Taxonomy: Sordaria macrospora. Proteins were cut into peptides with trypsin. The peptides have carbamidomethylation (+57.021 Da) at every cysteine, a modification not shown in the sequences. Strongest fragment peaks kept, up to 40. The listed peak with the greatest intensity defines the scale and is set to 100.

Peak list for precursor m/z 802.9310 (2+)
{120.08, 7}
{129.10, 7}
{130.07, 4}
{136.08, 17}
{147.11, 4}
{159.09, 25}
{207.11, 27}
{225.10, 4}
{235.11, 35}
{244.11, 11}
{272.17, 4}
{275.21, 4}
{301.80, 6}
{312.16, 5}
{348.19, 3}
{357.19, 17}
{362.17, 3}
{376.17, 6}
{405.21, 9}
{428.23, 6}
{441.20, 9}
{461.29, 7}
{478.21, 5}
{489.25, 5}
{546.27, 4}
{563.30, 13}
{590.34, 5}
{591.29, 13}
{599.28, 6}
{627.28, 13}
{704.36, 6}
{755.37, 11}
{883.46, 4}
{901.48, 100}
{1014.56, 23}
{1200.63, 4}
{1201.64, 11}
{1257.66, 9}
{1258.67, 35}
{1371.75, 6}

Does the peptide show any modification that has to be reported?
No, nothing to report.

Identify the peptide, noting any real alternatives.
AYIGWIPVDEWKK
Confidence: very strong, 99%
Alternatives: none found

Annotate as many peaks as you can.
901.48 is y7, 235.11 is b2, 207.11 is a2, 159.09 is immonium W, 1014.56 is y8, 136.08 is immonium Y, 357.19 is IGW internal, 627.28 is PVDEW internal, 591.29 is b5, 563.30 is a5, 755.37 is PVDEWK internal, 244.11 is GW internal, 441.20 is PVDE internal, 405.21 is b4, 1257.66 is y10, 461.29 is y3, 129.10 is y1-H2O, 312.16 is PVD internal, 590.34 is y4, 147.11 is y1, 275.21 is y2, 1200.63 is y9, 883.46 is y7-H2O, 348.19 is b3